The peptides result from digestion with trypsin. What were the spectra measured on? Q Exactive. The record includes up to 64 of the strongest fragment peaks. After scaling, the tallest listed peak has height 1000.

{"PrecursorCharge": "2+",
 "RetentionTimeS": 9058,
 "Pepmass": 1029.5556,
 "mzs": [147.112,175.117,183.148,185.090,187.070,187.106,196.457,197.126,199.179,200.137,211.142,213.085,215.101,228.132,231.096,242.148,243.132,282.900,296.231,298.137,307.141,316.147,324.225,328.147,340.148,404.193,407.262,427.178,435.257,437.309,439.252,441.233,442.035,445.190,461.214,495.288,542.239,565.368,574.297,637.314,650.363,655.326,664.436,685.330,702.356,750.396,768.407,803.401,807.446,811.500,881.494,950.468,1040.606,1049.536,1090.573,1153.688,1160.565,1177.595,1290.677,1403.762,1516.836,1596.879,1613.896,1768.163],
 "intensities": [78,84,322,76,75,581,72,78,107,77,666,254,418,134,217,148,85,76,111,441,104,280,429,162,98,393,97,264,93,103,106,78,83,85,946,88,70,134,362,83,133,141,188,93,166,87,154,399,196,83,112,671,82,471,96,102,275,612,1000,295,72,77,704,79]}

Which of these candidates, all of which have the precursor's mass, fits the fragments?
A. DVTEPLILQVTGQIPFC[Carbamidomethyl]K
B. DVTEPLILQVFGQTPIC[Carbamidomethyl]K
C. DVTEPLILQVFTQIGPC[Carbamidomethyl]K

Answer: C, DVTEPLILQVFTQIGPC[Carbamidomethyl]K. Matched fragment ions of the b and y series: 17 for A, 18 for B and 22 for C.

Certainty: confident
What each peak is: 147.112: y1, 183.148: int. PL-28, 187.106: a2, 200.137: int. QV-28, 211.142: int. PL, 213.085: int. TE-18, 215.101: b2, 228.132: int. QV, 231.096: int. TE, 242.148: int. LQ, 298.137: b3-18, 307.141: y2, 316.147: b3, 324.225: int. PLI, 328.147: int. TEP, 404.193: y3, 427.178: b4-18, 437.309: int. PLIL, 441.233: int. TEPL, 445.190: b4, 461.214: y4, 542.239: b5, 565.368: int. PLILQ, 574.297: y5, 637.314: b6-18, 655.326: b6, 664.436: int. PLILQV, 685.330: y6-17, 702.356: y6, 750.396: b7-18, 768.407: b7, 803.401: y7, 807.446: y14^2, 881.494: b8, 950.468: y8, 1049.536: y9, 1160.565: y10-17, 1177.595: y10, 1290.677: y11, 1403.762: y12, 1516.836: y13, 1596.879: y14-17, 1613.896: y14